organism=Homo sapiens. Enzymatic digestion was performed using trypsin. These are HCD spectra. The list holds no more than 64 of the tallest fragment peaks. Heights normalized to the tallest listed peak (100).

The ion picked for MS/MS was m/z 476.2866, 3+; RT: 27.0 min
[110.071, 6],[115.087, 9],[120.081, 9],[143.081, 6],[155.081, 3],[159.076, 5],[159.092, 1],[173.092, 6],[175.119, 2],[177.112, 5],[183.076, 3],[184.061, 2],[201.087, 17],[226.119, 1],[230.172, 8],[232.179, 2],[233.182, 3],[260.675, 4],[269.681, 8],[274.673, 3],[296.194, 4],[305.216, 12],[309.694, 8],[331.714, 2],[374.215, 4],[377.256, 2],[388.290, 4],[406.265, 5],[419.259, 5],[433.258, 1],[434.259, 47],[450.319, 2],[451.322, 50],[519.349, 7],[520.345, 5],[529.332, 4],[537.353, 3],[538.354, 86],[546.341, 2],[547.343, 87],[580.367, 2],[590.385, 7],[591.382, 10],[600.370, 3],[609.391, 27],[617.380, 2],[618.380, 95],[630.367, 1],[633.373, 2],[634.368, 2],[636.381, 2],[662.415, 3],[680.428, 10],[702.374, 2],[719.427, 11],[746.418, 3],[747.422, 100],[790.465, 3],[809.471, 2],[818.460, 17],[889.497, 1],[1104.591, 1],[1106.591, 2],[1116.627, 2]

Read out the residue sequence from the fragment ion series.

With m/z 476.2866 and charge 3+, the precursor has a neutral mass of 1425.838 Da.

Starting from water plus a proton (19.018), the y series reads from the C-terminus:
y1 451.322: +432.304 = K(+304.21)
y2 538.354: +87.032 = S
y3 609.391: +71.037 = A
y4 680.428: +71.037 = A
y5 809.471: +129.043 = E
Delta (MH+ - last y): 617.37 = an unread stretch

b series, read from the N-terminus, beginning at a proton (1.007):
b1 434.259: +433.252 = E with the terminal +304.21
b2 547.343: +113.084 = L/I
b3 618.380: +71.037 = A
b4 747.422: +129.042 = E
b5 818.460: +71.038 = A
b6 889.497: +71.037 = A
Whole peptide (MH+, less water) minus the last b ion: 519.34 = tentatively K(+304.21) + S, order unknown

Matched to [+304.2071]-ELAEAASK[+304.2071], 1425.832 Da calc. Note that the steps do not separate L from I.

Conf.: near certain, 99%
Peak labels:
* 451.32 = y1
* 538.35 = y2
* 269.68 = y2^2
* 609.39 = y3
* 680.43 = y4
* 809.47 = y5
* 434.26 = b1
* 547.34 = b2
* 618.38 = b3
* 747.42 = b4
* 818.46 = b5
* 889.50 = b6
* 520.35 = y2-H2O
* 260.68 = y2-H2O^2
* 591.38 = y3-H2O
* 296.19 = y3-H2O^2
* 662.42 = y4-H2O
* 331.71 = y4-H2O^2
* 529.33 = b2-H2O
* 600.37 = b3-H2O
* 406.27 = a1
* 519.35 = a2
* 590.39 = a3
* 719.43 = a4
* 790.47 = a5
* 115.09 = int(AA-CO)
* 143.08 = int(AA)
* 159.08 = int(AS)
* 173.09 = int(AE-CO)
* 183.08 = int(AE-H2O)
* 201.09 = int(AE)
* 305.22 = tag ion